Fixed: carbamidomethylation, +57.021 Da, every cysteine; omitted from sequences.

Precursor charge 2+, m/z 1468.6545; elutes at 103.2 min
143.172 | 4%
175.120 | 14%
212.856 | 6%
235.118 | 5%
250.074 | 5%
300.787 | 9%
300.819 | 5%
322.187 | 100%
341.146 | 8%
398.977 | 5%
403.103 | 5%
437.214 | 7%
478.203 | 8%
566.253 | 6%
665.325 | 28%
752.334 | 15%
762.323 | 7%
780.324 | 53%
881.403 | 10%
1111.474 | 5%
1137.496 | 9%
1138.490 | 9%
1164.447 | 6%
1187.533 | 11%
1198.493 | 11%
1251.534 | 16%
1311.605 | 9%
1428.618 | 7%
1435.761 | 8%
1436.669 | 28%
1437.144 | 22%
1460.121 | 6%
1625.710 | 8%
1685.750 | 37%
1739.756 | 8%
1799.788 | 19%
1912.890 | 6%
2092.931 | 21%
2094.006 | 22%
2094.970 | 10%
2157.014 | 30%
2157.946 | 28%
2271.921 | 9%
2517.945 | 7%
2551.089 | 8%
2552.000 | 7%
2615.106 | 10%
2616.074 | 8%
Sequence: STNPQDHPM[Oxidation]INPNYLSTETDVEDFR
Conf.: very strong
Chemical formula: C124H186N34O47S
Calculated mass: 2935.2930 Da
Mass error: +0.5 ppm
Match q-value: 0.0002
Measured neutral mass: 2935.294 Da
Residues the ladder does not order: S1-H7, P8-M9, P12-Y14, L15-S16, T17-E18, T19-D20
Annotation: y2 322.187, b7 780.324, y14 1685.750, y18 2157.014, y5 665.325, y15 1799.788, b11 1251.534, a7 752.334, y1 175.120, b23 2615.106, y7 881.403, b10 M+1 1138.490, b10 1137.496, y11 1311.605, int(PQD) 341.146, int(PQDH) 478.203, b14 1625.710, y3 437.214, b7-18 762.323, y4 566.253, y16 1912.890, precursor-17(2+) 1460.121, y9 1111.474, int(HP) 235.118

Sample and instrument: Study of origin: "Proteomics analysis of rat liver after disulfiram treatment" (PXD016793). Material from Rattus norvegicus was analysed. The digesting enzyme was trypsin. Recorded with HCD fragmentation (instrument: Q Exactive).